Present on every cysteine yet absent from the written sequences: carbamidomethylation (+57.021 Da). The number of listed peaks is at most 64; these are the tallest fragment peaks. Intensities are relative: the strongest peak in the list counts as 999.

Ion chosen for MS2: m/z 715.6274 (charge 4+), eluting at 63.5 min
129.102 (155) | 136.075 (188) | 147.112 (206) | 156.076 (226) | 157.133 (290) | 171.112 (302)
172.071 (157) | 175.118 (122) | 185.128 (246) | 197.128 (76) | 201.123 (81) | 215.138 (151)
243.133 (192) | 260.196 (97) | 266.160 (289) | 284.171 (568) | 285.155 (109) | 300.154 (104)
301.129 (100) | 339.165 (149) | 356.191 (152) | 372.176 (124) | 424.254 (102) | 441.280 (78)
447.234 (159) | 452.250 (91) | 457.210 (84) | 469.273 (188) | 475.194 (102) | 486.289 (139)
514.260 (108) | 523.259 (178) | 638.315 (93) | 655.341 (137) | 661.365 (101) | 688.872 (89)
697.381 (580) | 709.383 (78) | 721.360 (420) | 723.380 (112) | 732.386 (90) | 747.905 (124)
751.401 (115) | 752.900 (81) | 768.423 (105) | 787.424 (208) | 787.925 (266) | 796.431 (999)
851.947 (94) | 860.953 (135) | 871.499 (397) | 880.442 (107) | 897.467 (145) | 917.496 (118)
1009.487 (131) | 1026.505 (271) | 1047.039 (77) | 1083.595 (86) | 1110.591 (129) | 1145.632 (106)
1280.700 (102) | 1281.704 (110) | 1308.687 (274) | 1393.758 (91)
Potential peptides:
#1 ALGNLADLEELEPTPGRPDPLTLYHK - 0.99
Modifications: none | Chemical formula: C128H203N33O41 | Calculated mass: 2858.4814 Da | Precursor error: -0.3 ppm | Precursor neutral mass: 2858.480 Da | Order taken from the database: A1-L2, G3-N4, A6-D7, P15-D19, P20-L21, T22-L23
Fragment matches: 147.11 = y1 +K | 284.17 = y2 +H | 447.23 = y3 +Y | 661.37 = y5 +TL | 871.50 = y7 +PL | 1393.76 = y12 | 697.38 = y12++ | 747.91 = y13++ +T | 796.43 = y14++ +P | 860.95 = y15++ +E | 917.50 = y16++ +L | 185.13 = b2 +AL | 356.19 = b4 +GN | 469.27 = b5 +L | 655.34 = b7 +AD | 768.42 = b8 +L | 897.47 = b9 +E | 1026.51 = b10 +E | 129.10 = y1-H2O | 266.16 = y2-H2O | 688.87 = y12-NH3++ | 787.42 = y14-H2O++ | 851.95 = y15-H2O++ | 339.17 = b4-NH3 | 452.25 = b5-NH3 | 638.32 = b7-NH3 | 751.40 = b8-NH3 | 880.44 = b9-NH3 | 1009.49 = b10-NH3 | 157.13 = a2 | 441.28 = a5 | 171.11 = int. LG | 172.07 = int. GN | 197.13 = int. LT-H2O | 215.14 = int. LT | 243.13 = int. LE | 285.16 = int. LGN | 300.15 = int. LAD | 301.13 = int. YH | 372.18 = int. LEE | 523.26 = int. PGRPD | 136.08 = Imm-Y | 787.93 = y14-H2O++ isotope

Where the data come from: The sample material stems from Homo sapiens. Recorded for this sample: clinical group: histologically normal; time: adult; material: CD4+ T cells; extract: basic reversed-phase peptide fractionation; method: basic reversed-phase fractionation, LTQ Orbitrap Elite; fraction: 24. Note that fragmentation was by HCD.